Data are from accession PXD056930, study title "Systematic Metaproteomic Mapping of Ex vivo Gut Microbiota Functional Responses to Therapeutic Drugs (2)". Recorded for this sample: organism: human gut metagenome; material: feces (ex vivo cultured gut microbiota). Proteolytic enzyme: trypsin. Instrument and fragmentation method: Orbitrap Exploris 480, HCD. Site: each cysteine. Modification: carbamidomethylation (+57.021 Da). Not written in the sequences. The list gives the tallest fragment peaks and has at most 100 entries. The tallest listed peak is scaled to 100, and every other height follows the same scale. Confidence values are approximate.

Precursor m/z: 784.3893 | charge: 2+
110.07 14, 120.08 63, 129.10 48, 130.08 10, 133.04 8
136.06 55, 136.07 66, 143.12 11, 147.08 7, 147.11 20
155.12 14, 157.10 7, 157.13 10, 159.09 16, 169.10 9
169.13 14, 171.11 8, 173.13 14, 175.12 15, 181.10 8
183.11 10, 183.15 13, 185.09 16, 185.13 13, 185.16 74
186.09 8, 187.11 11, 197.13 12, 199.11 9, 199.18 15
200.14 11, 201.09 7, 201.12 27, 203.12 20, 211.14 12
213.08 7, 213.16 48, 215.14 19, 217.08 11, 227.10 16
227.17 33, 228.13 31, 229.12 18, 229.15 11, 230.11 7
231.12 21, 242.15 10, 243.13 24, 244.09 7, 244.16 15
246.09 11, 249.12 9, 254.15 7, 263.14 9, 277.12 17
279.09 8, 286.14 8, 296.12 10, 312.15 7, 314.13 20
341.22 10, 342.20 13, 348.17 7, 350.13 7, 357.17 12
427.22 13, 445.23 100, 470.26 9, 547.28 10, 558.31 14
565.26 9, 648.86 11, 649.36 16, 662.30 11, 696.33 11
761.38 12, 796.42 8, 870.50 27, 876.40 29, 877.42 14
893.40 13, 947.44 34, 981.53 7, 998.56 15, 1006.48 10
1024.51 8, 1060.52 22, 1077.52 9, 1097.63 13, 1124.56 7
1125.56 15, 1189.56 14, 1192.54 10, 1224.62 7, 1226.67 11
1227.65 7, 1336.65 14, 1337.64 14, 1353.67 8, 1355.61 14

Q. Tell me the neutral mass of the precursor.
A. A neutral mass of 1566.764 Da follows from (m/z − 1.00728) × 2.

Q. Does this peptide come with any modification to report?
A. None to report.

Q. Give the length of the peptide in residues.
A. The peptide has 14 residues.

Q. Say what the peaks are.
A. 185.16 = a(2), 136.07 = immonium Y, 129.10 = y(1)-H2O, 213.16 = b(2), 147.11 = y(1), 1355.61 = y(12), 893.40 = y(8), 1192.54 = y(11), 1006.48 = y(9), 130.08 = y(1)-NH3, 1077.52 = y(10), 565.26 = y(5)

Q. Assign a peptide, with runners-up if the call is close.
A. VIYDAINDVTDAMK, 0.99

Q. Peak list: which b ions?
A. b2.

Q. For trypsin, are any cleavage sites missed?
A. Missed sites: 0.

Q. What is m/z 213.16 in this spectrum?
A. m/z 213.16 is identified as b(2), representing the first 2 residues (VI), charge 1+.